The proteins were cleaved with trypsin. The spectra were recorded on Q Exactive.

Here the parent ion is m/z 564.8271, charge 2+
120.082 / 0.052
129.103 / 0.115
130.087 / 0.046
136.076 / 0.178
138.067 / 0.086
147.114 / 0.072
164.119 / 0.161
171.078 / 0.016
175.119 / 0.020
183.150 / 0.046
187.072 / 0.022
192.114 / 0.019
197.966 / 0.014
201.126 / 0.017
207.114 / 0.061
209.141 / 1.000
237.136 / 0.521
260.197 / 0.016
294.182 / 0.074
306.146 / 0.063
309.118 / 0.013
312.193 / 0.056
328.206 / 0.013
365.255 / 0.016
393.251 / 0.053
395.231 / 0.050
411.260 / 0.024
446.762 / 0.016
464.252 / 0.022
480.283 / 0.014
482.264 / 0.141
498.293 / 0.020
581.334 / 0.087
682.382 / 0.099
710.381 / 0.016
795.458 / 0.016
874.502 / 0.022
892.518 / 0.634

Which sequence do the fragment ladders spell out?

Precursor m/z 564.8271, charge 2+, neutral mass 1127.640 Da.

y ions: C-terminus first, starting mass water plus a proton (19.018):
y1 147.114: +128.096 = K
y2 294.182: +147.068 = F
y3 395.231: +101.049 = T
y4 482.264: +87.033 = S
y5 581.334: +99.070 = V
y6 682.382: +101.048 = T
y7 795.458: +113.076 = L/I
y8 892.518: +97.060 = P
From the last y ion up to MH+: 236.13 = possibly H + V (order not shown)

Result: <236.13>PLTVSTFK, incomplete where a mass is shown. Each L may be isoleucine.

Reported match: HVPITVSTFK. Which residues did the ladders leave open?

236.13: HV, 236.127 by calculation
Calculated mass 1127.634 Da; observed 1127.640 Da.

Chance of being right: 99%
Marked peaks:
  147.114 y1 +K
  294.182 y2 +F
  395.231 y3 +T
  482.264 y4 +S
  581.334 y5 +V
  682.382 y6 +T
  795.458 y7 +I
  892.518 y8 +P
  446.762 y8^2+
  237.136 b2 +HV
  129.103 y1-H2O
  130.087 y1-NH3
  464.252 y4-H2O
  874.502 y8-H2O
  209.141 a2
  201.126 int TV
  312.193 int PIT
  411.260 int VPIT
  498.293 int PITVS
  120.082 imm. F